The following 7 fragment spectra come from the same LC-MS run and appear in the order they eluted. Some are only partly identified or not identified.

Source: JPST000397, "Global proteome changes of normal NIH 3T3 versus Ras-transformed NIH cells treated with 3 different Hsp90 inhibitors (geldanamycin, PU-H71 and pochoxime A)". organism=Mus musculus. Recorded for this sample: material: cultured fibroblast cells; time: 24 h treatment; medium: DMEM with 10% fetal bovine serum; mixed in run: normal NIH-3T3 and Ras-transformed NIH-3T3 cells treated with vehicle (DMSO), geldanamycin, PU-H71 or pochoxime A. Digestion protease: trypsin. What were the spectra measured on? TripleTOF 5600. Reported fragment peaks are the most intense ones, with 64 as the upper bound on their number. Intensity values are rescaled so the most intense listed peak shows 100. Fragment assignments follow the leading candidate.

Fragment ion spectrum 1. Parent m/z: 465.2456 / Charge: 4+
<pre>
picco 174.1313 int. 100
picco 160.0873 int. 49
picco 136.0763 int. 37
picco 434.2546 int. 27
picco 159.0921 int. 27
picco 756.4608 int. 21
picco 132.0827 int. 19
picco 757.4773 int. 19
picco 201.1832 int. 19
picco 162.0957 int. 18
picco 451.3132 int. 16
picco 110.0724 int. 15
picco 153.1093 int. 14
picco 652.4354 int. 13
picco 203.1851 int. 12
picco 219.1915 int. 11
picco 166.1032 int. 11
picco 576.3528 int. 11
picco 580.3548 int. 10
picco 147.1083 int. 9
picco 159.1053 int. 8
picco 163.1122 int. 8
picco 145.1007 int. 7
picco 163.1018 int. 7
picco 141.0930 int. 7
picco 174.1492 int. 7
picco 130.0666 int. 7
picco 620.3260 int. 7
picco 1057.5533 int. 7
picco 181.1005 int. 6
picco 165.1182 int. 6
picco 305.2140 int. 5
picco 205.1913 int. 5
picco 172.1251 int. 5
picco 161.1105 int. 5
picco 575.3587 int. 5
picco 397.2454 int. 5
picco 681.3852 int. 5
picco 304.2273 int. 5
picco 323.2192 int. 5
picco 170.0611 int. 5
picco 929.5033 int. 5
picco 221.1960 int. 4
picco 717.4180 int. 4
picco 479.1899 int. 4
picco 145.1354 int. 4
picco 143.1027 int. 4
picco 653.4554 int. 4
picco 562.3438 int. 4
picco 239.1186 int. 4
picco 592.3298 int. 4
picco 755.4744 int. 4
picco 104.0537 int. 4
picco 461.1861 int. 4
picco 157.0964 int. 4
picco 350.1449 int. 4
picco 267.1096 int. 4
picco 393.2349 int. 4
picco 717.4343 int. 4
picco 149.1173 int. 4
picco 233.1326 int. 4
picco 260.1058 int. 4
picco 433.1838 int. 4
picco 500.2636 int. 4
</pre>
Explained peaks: 451.31 y1 | 580.35 y2 | 717.42 y3 | 434.25 b1 | 620.33 b2 | 562.34 y2-H2O | 929.50 y5-H2O | 1057.55 y6-H2O | 592.33 a2 | 110.07 imm H | 136.08 imm Y | 159.09 imm W
ID: [iTRAQ8plex]-EWYQETHEK[iTRAQ8plex]
Match probability: 99%
Runners-up: nothing close
Explained intensity: 24%
Bonds covered: 5 of 8
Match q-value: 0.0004
Protein: Microtubule-associated protein 1B (Map1b, P14873)

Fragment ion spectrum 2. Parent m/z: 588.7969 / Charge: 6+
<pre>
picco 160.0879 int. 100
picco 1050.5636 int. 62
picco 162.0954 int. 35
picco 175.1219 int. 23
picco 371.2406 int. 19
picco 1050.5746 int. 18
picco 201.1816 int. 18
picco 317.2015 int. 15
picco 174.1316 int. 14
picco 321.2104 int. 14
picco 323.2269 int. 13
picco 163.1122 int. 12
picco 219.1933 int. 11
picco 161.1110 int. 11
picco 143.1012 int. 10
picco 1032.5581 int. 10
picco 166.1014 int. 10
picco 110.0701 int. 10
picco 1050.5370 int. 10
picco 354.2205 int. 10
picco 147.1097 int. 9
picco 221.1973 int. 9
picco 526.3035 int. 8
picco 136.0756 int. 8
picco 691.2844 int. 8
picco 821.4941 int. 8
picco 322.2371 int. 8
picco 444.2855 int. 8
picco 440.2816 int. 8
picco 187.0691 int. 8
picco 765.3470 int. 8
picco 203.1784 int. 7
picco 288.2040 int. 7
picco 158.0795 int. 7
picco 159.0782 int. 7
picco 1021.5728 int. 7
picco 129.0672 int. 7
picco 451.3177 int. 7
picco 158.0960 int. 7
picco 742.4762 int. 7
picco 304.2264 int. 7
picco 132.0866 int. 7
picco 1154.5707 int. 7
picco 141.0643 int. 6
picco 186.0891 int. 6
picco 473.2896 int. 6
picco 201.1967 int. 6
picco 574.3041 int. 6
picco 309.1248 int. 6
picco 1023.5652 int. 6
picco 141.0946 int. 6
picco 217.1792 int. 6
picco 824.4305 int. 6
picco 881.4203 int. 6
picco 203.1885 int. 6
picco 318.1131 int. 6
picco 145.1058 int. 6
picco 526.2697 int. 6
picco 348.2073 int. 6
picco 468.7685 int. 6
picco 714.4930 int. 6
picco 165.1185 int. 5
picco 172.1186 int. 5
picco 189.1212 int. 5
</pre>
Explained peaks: 175.12 y1 | 371.24 y3 | 468.77 b5^2 | 1050.56 b6 | 574.30 b7^2 | 354.22 y3-NH3 | 348.21 y6-NH3^2 | 824.43 y7-NH3 | 1032.56 b6-H2O | 186.09 internal-GAG | 318.11 internal-MEG | 136.08 imm Y
ID: [iTRAQ8plex]-RPQYSNPPVQGEVMEGADNQGAGEQGRPVR
Match probability: 60%
Runners-up: another sequence or form, 40%

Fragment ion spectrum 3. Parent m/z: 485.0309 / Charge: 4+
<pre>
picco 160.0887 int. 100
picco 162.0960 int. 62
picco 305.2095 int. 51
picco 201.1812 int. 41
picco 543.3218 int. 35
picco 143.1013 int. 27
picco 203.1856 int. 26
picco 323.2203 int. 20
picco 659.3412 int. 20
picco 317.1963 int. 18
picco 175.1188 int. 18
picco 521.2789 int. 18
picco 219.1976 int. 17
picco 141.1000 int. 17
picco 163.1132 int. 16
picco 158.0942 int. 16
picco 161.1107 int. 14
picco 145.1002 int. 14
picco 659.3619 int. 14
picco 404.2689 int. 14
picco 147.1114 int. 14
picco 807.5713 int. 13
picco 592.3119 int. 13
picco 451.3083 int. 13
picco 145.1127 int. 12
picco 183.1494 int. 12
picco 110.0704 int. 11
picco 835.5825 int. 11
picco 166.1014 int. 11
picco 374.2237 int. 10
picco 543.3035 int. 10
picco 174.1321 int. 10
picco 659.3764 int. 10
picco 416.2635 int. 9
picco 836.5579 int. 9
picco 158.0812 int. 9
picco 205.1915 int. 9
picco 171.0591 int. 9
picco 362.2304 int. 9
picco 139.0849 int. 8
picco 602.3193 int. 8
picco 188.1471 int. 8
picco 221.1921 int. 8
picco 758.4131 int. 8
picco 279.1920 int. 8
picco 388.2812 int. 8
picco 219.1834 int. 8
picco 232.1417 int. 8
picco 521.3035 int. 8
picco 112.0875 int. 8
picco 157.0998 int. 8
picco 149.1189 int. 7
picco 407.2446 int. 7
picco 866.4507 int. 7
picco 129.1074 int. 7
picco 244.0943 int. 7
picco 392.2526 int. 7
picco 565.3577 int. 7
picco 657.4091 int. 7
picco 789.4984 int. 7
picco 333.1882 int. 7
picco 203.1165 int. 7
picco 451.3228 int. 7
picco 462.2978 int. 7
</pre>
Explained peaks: 175.12 y1 | 232.14 y2 | 416.26 y4 | 602.32 y6 | 659.34 y7 | 758.41 y8 | 158.09 y1-NH3 | 112.09 imm R-NH3 | 305.21 tag ion
ID: [iTRAQ8plex]-VK[iTRAQ8plex]VDEVGGEALGR
Match probability: 90%
Runners-up: nothing close
Explained intensity: 15%
Bonds covered: 6 of 12
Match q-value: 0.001

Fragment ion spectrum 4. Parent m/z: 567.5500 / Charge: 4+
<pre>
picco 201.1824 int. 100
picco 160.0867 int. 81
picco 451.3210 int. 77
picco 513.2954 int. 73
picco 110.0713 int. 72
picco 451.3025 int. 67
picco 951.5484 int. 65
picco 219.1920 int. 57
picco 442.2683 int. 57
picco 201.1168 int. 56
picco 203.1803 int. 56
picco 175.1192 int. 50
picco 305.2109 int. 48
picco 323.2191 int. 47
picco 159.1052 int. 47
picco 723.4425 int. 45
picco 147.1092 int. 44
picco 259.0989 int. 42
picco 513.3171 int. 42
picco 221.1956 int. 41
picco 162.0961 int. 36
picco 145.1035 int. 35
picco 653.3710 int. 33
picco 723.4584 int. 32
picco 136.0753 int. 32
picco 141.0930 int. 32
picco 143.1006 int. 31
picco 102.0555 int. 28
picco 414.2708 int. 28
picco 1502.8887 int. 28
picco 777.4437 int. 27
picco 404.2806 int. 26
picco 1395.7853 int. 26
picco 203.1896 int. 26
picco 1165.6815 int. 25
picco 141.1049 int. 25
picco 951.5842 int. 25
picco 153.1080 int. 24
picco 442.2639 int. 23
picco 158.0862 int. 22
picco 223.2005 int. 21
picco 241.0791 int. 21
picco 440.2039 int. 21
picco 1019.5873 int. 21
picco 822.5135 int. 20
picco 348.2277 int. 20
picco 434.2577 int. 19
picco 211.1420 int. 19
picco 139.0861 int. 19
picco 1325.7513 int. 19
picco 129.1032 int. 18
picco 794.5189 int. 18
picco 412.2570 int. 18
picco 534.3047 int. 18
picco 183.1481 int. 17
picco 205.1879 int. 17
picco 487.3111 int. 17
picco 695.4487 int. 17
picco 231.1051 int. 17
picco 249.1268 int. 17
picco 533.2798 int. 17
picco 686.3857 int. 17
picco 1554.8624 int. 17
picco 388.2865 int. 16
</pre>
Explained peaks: 451.32 y1 | 653.37 y3 | 442.27 b1 | 513.32 b2 | 723.44 b4 | 822.51 b5 | 951.55 b6 | 414.27 a1 | 695.45 a4 | 794.52 a5 | 102.06 imm E | 110.07 imm H | 305.21 tag ion
ID: [iTRAQ8plex]-HAPLVEFEEEESDK[iTRAQ8plex]
Match probability: 99%
Runners-up: nothing close
Explained intensity: 25%
Bonds covered: 7 of 13
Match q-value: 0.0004
Protein: Methylcrotonoyl-CoA carboxylase subunit alpha, mitochondrial (Mccc1, Q99MR8)

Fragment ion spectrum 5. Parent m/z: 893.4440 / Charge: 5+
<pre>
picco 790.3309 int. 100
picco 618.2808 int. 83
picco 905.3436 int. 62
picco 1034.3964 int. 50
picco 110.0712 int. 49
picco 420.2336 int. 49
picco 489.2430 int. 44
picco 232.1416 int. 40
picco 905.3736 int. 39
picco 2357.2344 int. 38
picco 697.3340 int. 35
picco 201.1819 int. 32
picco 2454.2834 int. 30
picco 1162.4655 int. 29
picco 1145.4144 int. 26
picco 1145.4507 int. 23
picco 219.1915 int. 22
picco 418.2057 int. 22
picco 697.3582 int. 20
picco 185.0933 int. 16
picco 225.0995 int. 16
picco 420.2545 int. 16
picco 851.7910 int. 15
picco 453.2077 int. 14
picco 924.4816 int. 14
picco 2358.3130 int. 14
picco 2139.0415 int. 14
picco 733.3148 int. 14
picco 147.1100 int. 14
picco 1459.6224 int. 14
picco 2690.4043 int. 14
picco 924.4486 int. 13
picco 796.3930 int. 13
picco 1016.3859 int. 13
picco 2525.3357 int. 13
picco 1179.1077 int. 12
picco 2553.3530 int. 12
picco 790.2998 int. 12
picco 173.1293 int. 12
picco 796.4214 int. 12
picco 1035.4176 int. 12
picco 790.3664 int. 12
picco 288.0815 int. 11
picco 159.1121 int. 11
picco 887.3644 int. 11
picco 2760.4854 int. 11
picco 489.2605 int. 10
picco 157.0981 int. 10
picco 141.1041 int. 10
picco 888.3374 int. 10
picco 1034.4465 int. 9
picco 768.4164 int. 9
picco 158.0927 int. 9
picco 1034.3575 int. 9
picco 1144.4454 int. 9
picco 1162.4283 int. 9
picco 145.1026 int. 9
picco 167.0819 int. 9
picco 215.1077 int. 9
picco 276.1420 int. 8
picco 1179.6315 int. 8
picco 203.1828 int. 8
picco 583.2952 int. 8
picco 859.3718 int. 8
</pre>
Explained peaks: 232.14 y2 | 418.21 y4 | 489.24 y5 | 618.28 y6 | 733.31 y7 | 790.33 y8 | 420.23 b1 | 583.30 b2 | 697.33 b3 | 796.42 b4 | 924.48 b5 | 2357.23 b14 | 1179.11 b14^2 | 2454.28 b15 | 2553.35 b16 | 851.79 b16^3 | 2690.40 b17 | 158.09 y1-NH3 | 887.36 y9-NH3 | 1016.39 y10-NH3 | 1144.45 y11-NH3 | 768.42 a4 | 157.10 internal-PS-CO | 167.08 internal-PS-H2O | 185.09 internal-PS | 225.10 internal-HS | 453.21 internal-HSVE | 110.07 imm H
ID: [iTRAQ8plex]-DYNVQIK[iTRAQ8plex]FPDREENPVHSVEPSIQENGDEAGEGR
Match probability: 90%
Runners-up: nothing close
Explained intensity: 54%
Bonds covered: 15 of 33
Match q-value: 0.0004
Protein: Vigilin (Hdlbp, Q8VDJ3)

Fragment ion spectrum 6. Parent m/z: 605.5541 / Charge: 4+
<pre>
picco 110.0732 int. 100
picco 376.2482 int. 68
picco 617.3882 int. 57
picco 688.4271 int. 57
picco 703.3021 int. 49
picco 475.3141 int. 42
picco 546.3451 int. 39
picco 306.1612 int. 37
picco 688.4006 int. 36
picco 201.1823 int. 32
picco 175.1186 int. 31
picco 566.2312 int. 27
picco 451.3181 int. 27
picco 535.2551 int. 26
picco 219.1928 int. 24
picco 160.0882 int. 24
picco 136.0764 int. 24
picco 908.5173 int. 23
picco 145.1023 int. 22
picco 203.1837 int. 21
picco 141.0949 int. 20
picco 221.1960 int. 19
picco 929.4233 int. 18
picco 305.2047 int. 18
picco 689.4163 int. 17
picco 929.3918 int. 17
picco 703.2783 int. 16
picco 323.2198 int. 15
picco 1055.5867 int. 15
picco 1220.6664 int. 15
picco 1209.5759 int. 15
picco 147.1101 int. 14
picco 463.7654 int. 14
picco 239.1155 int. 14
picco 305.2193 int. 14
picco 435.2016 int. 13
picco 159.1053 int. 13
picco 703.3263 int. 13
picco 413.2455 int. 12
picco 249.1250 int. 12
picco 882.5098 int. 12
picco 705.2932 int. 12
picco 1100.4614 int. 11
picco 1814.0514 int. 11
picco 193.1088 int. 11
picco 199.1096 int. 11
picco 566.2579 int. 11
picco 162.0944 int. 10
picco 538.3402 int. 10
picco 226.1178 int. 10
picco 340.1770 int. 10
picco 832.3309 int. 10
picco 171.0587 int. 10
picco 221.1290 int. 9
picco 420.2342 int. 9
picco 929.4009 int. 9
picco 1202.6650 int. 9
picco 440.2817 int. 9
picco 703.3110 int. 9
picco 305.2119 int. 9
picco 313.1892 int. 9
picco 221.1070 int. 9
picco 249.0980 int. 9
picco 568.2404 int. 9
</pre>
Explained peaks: 175.12 y1 | 306.16 y2 | 435.20 y3 | 566.23 y4 | 703.30 y5 | 832.33 y6 | 929.40 y7 | 1100.46 y9 | 376.25 b1 | 475.31 b2 | 546.35 b3 | 617.39 b4 | 688.43 b5 | 413.25 b6^2 | 463.77 b7^2 | 1220.67 b9 | 908.52 b7-H2O | 1055.59 b8-H2O | 1202.67 b9-H2O | 110.07 imm H | 305.21 tag ion
ID: [iTRAQ8plex]-AVAAAHTFFVGNPEHMEMR
Match probability: 99%
Runners-up: nothing close
Explained intensity: 50%
Bonds covered: 16 of 18
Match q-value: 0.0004
Protein: Prolyl 3-hydroxylase 1 (P3h1, Q3V1T4)

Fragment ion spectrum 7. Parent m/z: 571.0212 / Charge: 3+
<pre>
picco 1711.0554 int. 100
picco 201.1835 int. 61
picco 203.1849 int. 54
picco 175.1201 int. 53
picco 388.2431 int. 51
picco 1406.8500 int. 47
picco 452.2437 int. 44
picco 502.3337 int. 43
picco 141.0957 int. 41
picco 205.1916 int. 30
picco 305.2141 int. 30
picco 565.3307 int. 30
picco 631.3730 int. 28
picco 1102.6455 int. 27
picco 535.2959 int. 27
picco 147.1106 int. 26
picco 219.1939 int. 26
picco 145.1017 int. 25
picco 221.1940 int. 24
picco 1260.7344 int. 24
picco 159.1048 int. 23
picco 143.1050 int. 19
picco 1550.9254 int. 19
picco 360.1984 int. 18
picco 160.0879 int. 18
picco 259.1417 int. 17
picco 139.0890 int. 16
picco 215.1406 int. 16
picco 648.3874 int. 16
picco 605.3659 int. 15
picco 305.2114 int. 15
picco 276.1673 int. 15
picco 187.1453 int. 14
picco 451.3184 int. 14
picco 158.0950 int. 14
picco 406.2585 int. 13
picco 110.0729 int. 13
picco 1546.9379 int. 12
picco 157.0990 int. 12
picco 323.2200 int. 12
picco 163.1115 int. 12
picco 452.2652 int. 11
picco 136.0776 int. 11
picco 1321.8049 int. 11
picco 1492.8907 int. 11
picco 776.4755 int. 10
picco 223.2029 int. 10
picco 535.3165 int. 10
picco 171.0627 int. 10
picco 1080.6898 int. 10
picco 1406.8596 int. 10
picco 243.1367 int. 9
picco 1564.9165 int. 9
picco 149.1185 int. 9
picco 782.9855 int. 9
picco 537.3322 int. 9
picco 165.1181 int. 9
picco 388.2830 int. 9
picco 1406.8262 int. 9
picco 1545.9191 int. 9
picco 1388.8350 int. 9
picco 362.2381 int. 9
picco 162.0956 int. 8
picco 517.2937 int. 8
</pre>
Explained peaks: 175.12 y1 | 276.17 y2 | 502.33 y4 | 631.37 y5 | 406.26 b1 | 535.30 b2 | 648.39 b3 | 1080.69 b4 | 605.37 b5^2 | 158.10 y1-NH3 | 259.14 y2-NH3 | 517.29 b2-H2O | 1711.06 p | 305.21 tag ion
ID: [iTRAQ8plex]-TELK[iTRAQ8plex]ELLTR
Match probability: 99%
Runners-up: nothing close
Explained intensity: 28%
Bonds covered: 7 of 8
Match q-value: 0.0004
Protein: Protein S100-A4 (S100a4, P07091)